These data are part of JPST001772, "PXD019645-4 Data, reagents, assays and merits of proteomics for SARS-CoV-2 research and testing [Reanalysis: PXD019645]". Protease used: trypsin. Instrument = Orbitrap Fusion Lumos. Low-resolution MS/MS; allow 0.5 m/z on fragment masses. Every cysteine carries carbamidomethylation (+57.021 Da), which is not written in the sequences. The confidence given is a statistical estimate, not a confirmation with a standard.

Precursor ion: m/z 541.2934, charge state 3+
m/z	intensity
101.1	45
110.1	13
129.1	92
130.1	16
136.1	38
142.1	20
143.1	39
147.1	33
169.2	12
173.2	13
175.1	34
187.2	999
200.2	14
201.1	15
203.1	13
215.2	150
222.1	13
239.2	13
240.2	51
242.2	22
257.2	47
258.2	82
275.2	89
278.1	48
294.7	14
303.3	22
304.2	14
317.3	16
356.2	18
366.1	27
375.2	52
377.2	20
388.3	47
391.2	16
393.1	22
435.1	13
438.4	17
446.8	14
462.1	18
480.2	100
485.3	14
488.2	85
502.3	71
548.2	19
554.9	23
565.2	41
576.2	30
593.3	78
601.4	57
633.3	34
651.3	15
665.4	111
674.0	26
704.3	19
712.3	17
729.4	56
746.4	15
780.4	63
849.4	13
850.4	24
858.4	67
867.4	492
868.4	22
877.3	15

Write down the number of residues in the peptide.
13 residues.

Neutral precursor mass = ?
1620.858 Da [(m/z − 1.00728) × 3].

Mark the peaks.
175.1 [y1 +R], 375.2 [y3 +AE], 488.2 [y4 +L], 601.4 [y5 +L], 729.4 [y6 +Q], 858.4 [y7 +E], 554.9 [y9++ +HI], 258.2 [b2 +EK], 240.2 [b2-H2O], 633.3 [b5-H2O], 502.3 [b8-H2O++]

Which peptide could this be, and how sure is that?
- EKQQHIEQLLAER (high)

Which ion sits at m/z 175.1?
The m/z 175.1 peak is y1, meaning the last residue (R), charge 1+.

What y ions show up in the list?
y1, y3, y4, y5, y6, y7 and y9.

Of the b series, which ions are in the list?
b2.